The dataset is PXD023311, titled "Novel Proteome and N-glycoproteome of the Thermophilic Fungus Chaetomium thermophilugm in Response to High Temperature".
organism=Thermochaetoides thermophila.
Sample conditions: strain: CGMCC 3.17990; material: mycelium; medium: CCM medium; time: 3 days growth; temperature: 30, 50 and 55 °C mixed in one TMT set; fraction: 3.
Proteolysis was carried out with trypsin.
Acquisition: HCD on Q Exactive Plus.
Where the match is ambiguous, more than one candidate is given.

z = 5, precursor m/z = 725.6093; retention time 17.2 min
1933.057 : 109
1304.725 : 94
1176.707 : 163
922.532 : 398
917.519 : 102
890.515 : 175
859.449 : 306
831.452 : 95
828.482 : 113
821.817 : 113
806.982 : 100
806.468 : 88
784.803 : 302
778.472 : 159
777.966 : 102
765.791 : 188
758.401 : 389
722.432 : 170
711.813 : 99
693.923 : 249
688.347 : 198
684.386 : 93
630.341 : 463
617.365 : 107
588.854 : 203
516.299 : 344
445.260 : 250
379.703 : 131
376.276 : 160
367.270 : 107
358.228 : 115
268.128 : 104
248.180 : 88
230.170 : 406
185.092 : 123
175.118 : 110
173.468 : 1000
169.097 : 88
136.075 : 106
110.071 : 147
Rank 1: [+229.1629]-QSANQTPSTQGPTQK[+229.1629]PAPIGPSSD[+57.0215]K[+229.1629]K[+229.1629] 0.70; or something else 0.30
Precursor neutral mass: 3623.010 Da
Identified fragments:
1933.057 : 109 <unassigned>
1304.725 : 94 <unassigned>
1176.707 : 163 <y6>
922.532 : 398 <y20^3>
917.519 : 102 <unassigned>
890.515 : 175 <unassigned>
859.449 : 306 <b6>
831.452 : 95 <a6>
828.482 : 113 <unassigned>
821.817 : 113 <unassigned>
806.982 : 100 <unassigned>
806.468 : 88 <unassigned>
784.803 : 302 <y16^3>
778.472 : 159 <unassigned>
777.966 : 102 <unassigned>
765.791 : 188 <y15^3>
758.401 : 389 <b5>
722.432 : 170 <y9^2>
711.813 : 99 <unassigned>
693.923 : 249 <unassigned>
688.347 : 198 <unassigned>
684.386 : 93 <unassigned>
630.341 : 463 <b4>
617.365 : 107 <y7^2>
588.854 : 203 <y6^2>
516.299 : 344 <b3>
445.260 : 250 <b2>
379.703 : 131 <unassigned>
376.276 : 160 <y1>
367.270 : 107 <y2^2>
358.228 : 115 <b1>
268.128 : 104 <unassigned>
248.180 : 88 <unassigned>
230.170 : 406 <intact tag>
185.092 : 123 <int(PS)>
175.118 : 110 <unassigned>
173.468 : 1000 <unassigned>
169.097 : 88 <int(PA)>
136.075 : 106 <unassigned>
110.071 : 147 <unassigned>